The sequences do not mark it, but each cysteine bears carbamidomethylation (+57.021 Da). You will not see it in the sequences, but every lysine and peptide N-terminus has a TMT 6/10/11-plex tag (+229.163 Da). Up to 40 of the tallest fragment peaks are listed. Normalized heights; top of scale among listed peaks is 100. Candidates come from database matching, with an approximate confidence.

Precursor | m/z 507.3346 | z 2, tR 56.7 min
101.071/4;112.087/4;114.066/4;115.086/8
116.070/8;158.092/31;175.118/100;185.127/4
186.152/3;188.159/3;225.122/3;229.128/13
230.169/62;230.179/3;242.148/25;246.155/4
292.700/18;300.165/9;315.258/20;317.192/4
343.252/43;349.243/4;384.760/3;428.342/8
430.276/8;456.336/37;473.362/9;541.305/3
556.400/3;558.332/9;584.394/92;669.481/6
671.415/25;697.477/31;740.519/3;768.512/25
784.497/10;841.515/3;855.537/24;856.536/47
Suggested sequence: LIQIAAR
P(correct): 98%
Mods: only the fixed ones
Theoretical neutral mass: 1012.6596 Da
Intensity explained: 79%
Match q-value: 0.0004
Observed mass: 1012.655 Da
Stretches of unproven order: none
Peak labels: 175.118 y1, 584.394 b3, 230.169 whole tag, 343.252 b1, 456.336 b2, 158.092 y1-NH3, 697.477 b4, 242.148 int. IQ, 768.512 b5, 671.415 y6, 315.258 a1, 229.128 y2-NH3, 558.332 y5, 300.165 y3-NH3, 430.276 y4, 428.342 a2, 669.481 a4, 246.155 y2, 317.192 y3, 112.087 immonium R-NH3, 101.071 immonium Q, 185.127 int. IA, 541.305 y5-NH3, 556.400 a3, 740.519 a5

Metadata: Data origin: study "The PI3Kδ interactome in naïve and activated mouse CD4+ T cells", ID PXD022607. This one is from Mus musculus. Recorded for this sample: material: CD4+ T cell blasts; extract: streptavidin affinity purification; mixed: p110δ-AviTag vs control pull-down, unstimulated vs TCR-stimulated. Enzymatic digestion was performed using trypsin. Tandem mass spectra were obtained on Q Exactive Plus by means of HCD fragmentation.